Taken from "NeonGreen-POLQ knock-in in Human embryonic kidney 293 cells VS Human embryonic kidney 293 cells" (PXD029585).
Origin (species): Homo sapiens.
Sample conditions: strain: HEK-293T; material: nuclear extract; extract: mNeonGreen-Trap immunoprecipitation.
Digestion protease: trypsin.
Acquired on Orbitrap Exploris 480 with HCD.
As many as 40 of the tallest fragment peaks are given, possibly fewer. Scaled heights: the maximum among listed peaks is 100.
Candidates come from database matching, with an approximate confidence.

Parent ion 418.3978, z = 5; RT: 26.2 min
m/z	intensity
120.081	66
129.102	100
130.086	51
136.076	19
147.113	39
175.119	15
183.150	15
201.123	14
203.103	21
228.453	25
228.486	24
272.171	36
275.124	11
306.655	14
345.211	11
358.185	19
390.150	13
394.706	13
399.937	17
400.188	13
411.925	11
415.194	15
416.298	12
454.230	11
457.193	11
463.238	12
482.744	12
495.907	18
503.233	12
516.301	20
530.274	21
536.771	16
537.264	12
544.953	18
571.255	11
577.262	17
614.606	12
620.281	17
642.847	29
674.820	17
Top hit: KTEDEHFEFHSRPCPTK - confident
Molecular formula: C91H134N26O29S | Theoretical neutral mass: 2086.9531 Da | Precursor mass error: -0.2 ppm | Intensity explained: 50% | Protein: Targeting protein for Xklp2 (TPX2, Q9ULW0) | Protein's organism: Homo sapiens | Measured neutral mass: 2086.953 Da
Annotated peaks:
120.081 imm(F)
129.102 y1-H2O
130.086 y1-NH3
147.113 y1
345.211 y3
358.185 y9+++
394.706 y7++
454.230 y8-H2O++
457.193 b4-NH3
463.238 y8++
495.907 y12+++
536.771 y9++
577.262 y14+++
620.281 y15+++
674.820 y11++